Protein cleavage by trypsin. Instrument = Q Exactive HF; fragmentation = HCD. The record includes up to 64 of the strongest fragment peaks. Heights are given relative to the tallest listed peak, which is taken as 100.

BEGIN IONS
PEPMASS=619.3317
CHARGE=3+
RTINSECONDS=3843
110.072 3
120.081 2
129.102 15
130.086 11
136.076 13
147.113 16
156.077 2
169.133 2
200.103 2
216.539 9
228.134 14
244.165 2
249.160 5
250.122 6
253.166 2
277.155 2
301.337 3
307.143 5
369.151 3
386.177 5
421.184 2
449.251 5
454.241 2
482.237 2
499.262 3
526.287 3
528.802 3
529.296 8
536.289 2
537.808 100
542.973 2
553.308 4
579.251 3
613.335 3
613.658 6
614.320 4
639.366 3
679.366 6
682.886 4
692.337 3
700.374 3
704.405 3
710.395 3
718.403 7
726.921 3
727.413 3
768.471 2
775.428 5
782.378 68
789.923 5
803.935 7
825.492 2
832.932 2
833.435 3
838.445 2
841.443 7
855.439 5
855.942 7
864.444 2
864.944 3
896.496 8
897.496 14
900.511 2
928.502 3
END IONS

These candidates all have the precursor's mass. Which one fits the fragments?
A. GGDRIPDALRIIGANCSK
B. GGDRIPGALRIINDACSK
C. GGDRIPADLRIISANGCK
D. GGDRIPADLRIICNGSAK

GGDRIPADLRIISANGCK, listed as C. For the b and y ions, the match counts are 11 for A, 5 for B, 18 for C and 11 for D.

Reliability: confident
Ion assignments: 129.102 y1-H2O, 130.086 y1-NH3, 147.113 y1, 250.122 y2, 307.143 y3, 369.151 b4-NH3, 386.177 b4, 421.184 y4, 482.237 b5-NH3, 499.262 b5, 526.287 b10(2+), 528.802 y10-H2O(2+), 529.296 y10-NH3(2+), 537.808 y10(2+), 542.973 y15(3+), 553.308 PADLR internal, 579.251 y6, 613.335 precursor-H2O(3+), 613.658 precursor-NH3(3+), 639.366 b12(2+), 679.366 y13(2+), 682.886 b13(2+), 692.337 y7, 718.403 b14(2+), 775.428 b15(2+), 782.378 b8, 803.935 b16(2+), 855.439 b17(2+), 855.942 b17(2+) 13C